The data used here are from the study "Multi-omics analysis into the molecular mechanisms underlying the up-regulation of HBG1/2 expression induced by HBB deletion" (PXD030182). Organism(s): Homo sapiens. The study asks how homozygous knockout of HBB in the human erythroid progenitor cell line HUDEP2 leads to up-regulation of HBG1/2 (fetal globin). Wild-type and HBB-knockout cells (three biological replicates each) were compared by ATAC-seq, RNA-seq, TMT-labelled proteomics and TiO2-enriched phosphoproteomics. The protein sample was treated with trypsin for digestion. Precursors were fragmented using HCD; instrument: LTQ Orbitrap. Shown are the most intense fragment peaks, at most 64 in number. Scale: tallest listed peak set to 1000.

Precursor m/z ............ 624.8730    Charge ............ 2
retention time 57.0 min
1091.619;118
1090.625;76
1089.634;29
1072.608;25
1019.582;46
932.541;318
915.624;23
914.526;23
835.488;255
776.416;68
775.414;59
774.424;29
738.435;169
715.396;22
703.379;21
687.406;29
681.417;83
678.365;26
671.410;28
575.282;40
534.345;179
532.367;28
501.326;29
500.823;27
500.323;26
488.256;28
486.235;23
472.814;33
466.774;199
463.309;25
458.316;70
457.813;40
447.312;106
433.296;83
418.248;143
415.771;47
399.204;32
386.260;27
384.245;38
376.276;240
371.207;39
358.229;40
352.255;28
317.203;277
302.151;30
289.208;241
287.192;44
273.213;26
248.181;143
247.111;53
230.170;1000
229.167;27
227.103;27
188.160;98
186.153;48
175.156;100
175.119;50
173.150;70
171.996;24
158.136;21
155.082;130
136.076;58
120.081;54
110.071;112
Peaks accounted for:
y1	376.276
y2	447.312
y3	534.345
y4	681.417
y5	738.435
y6	835.488
y6²⁺	418.248
y7	932.541
y7²⁺	466.774
b1	317.203
b5	715.396
y7-H2O	914.526
a1	289.208
a2	386.260
a5	687.406
internal-PG	155.082
internal-PGF	302.151
internal-PPGF	399.204
internal-PPGFS	486.235
imm F	120.081
whole tag	230.170
Rank 1: [TMT6plex]-SPPGFSAK[TMT6plex] (prob. 99%)
Modified residues: a TMT 6/10/11-plex tag on the N-terminus and a TMT 6/10/11-plex tag on K8 | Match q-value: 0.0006 | Source protein: Protein Wiz (WIZ, O95785) | Protein positions: 968-975 | Order not shown by the fragments: none